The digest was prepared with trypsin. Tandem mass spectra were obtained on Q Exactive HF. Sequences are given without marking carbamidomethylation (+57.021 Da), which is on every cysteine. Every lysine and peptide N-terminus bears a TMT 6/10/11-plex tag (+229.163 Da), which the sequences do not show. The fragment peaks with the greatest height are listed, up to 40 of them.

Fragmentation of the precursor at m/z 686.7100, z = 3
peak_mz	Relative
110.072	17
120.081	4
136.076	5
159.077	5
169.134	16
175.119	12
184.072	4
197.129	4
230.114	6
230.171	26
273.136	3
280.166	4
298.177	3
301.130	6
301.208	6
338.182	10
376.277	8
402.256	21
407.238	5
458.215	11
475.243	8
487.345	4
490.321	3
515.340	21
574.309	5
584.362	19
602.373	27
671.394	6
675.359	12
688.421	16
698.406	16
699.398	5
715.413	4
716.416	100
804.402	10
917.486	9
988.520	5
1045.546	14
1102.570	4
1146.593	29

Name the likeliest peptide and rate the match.
ATISNPVTGALETVHYR, 90%

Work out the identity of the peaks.
110.072 = H immonium | 136.076 = Y immonium | 159.077 = internal TG | 169.134 = internal PV-28 | 175.119 = y1 | 197.129 = internal PV | 230.114 = internal TGA | 230.171 = intact tag | 273.136 = internal HY-28 | 280.166 = internal PVT-18 | 298.177 = internal PVT | 301.130 = internal HY | 301.208 = b1 | 338.182 = y2 | 402.256 = b2 | 458.215 = y3-17 | 475.243 = y3 | 487.345 = a3 | 515.340 = b3 | 574.309 = y4 | 584.362 = b4-18 | 602.373 = b4 | 675.359 = y5 | 688.421 = a5 | 698.406 = b5-18 | 716.416 = b5 | 804.402 = y6 | 917.486 = y7 | 988.520 = y8 | 1045.546 = y9 | 1146.593 = y10

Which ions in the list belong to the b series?
b1, b2, b3, b4 and b5.

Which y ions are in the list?
y1, y2, y3, y4, y5, y6, y7, y8, y9 and y10.

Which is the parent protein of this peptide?
Prolyl 4-hydroxylase subunit alpha-1 (P4ha1, Q60715), residues 363 to 379.